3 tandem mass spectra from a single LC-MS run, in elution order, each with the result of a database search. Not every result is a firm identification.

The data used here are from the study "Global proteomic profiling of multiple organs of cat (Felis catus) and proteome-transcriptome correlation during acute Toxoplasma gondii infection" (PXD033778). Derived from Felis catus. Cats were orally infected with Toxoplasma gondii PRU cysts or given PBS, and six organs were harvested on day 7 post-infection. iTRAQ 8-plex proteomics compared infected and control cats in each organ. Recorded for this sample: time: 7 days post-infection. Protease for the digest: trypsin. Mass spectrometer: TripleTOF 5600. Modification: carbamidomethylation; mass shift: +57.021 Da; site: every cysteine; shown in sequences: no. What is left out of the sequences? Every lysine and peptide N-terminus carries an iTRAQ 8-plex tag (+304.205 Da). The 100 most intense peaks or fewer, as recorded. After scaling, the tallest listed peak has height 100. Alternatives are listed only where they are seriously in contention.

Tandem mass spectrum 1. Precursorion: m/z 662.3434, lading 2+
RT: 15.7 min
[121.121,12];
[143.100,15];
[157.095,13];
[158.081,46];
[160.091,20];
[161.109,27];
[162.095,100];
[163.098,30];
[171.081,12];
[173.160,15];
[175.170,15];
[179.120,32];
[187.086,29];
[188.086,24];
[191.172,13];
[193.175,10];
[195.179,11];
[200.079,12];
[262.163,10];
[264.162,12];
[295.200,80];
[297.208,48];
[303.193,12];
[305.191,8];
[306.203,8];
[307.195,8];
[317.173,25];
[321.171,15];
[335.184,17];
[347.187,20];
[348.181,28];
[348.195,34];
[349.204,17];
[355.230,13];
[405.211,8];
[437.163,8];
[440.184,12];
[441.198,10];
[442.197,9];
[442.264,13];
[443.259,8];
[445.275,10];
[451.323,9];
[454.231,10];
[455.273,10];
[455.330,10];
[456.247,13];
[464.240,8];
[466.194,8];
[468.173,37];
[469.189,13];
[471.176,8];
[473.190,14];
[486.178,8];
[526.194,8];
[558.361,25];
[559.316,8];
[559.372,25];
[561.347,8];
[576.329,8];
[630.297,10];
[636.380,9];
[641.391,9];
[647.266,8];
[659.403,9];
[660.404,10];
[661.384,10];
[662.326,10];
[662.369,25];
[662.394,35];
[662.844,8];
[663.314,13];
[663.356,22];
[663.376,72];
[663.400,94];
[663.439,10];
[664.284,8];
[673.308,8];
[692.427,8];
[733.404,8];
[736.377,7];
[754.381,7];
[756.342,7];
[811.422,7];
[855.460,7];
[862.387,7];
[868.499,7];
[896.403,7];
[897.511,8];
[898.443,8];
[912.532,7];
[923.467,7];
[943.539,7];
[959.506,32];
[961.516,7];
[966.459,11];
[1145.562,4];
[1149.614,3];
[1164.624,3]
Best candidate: no peptide assigned

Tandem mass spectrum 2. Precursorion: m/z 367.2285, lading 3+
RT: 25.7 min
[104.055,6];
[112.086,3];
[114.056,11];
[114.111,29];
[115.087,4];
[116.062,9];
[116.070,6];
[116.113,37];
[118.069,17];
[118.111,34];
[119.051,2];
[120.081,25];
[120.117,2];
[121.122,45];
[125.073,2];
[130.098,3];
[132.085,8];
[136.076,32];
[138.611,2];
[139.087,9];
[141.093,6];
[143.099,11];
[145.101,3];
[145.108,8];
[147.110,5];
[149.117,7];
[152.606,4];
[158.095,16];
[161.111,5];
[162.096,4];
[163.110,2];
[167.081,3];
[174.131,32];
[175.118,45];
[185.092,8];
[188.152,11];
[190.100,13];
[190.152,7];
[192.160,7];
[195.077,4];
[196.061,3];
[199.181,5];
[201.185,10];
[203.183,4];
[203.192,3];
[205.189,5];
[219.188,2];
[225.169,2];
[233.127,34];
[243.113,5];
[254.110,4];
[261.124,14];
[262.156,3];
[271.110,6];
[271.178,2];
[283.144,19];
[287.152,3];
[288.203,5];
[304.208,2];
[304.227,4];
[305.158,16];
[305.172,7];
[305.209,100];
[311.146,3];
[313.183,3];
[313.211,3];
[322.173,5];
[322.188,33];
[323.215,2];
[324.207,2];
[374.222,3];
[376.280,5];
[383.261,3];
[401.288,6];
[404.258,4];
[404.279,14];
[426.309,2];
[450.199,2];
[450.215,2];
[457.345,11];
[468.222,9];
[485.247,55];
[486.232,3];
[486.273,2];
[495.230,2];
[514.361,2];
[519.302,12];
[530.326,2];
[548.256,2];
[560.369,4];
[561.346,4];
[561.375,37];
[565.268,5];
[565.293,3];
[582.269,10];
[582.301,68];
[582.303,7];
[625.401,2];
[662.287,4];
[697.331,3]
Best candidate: unknown

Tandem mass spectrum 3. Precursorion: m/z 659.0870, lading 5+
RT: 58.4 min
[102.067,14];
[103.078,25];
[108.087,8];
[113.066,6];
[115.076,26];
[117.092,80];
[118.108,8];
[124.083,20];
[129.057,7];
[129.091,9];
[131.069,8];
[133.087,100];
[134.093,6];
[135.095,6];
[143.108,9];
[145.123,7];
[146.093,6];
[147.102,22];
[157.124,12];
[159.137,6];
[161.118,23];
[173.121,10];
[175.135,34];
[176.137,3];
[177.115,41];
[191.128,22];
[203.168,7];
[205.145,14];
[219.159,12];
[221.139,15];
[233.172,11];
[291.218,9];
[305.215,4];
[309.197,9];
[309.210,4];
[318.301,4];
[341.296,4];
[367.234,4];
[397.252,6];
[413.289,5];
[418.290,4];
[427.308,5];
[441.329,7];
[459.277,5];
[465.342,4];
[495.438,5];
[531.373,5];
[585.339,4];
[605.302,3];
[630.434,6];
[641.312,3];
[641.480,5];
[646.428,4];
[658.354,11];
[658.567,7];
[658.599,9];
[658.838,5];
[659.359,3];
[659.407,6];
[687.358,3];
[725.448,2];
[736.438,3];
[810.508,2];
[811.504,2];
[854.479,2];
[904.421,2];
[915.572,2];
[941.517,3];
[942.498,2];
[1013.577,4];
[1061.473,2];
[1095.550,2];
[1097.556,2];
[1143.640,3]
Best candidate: none found